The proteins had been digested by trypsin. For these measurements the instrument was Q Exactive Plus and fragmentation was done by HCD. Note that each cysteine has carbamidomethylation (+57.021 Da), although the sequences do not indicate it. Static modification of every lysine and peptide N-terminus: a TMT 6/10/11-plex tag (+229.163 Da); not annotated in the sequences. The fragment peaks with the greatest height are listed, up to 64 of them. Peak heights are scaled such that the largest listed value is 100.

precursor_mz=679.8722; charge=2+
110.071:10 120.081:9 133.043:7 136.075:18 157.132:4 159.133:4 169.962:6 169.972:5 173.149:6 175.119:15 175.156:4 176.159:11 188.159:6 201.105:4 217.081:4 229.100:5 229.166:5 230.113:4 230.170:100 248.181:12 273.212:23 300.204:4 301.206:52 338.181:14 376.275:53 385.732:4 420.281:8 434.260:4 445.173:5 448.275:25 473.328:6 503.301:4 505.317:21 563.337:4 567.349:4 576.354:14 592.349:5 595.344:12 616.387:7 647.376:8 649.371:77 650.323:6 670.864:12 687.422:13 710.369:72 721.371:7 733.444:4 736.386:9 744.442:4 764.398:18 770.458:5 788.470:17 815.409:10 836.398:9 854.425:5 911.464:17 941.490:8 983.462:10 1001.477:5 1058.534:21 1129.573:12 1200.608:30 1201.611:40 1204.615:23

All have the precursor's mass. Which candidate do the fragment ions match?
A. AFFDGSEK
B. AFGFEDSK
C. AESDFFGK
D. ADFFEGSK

Option A. The b and y ion matches total 13 for A, 6 for B, 4 for C and 6 for D.

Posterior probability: 99%
Matched peaks: 230.170 -> tag ion, 649.371 -> y4, 710.369 -> b4, 376.275 -> y1, 301.206 -> b1, 448.275 -> b2, 273.212 -> a1, 1058.534 -> y7, 505.317 -> y2, 764.398 -> y5, 911.464 -> y6, 670.864 -> parent-H2O^2, 595.344 -> b3, 983.462 -> b7, 120.081 -> Imm-F, 420.281 -> a2, 592.349 -> y3, 854.425 -> b6, 217.081 -> SE internal, 567.349 -> a3